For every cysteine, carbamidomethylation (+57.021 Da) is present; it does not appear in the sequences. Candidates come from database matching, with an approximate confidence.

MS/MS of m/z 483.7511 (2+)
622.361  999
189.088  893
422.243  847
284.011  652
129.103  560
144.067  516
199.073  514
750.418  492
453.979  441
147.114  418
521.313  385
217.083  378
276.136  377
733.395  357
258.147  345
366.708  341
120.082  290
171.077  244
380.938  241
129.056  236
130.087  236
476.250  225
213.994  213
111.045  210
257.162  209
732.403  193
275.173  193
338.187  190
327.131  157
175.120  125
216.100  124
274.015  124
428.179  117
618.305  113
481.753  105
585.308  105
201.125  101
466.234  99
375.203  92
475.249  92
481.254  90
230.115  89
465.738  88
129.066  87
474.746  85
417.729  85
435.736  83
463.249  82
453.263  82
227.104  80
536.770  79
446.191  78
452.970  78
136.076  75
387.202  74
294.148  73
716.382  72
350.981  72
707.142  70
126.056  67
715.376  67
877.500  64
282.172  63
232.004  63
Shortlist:
1. DTQTVFQK (99%)
Modifications: none; Calculated mass: 965.4818 Da; Error: +6.0 ppm; Backbone bonds with an ion: 6 of 7; Source protein: IQ motif and ubiquitin-like domain-containing protein (IQUB, Q8NA54); Protein's organism: Homo sapiens
Ion assignments:
120.082 F immonium
129.103 y1-H2O
130.087 y1-NH3
147.114 y1
189.088 a2
199.073 b2-H2O
201.125 internal TV
217.083 b2
230.115 internal TQ
257.162 y2-H2O
258.147 y2-NH3
275.173 y2
276.136 internal FQ
327.131 b3-H2O
366.708 y6-H2O 2+
375.203 internal VFQ
417.729 y7-NH3 2+
422.243 y3
428.179 b4-H2O
446.191 b4
474.746 precursor-H2O 2+
475.249 precursor-H2O 2+ isotope
476.250 internal QTVF
521.313 y4
622.361 y5
732.403 y6-H2O
733.395 y6-NH3
750.418 y6

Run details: This sample is of Homo sapiens origin. Protease: trypsin. Dissociation method: HCD.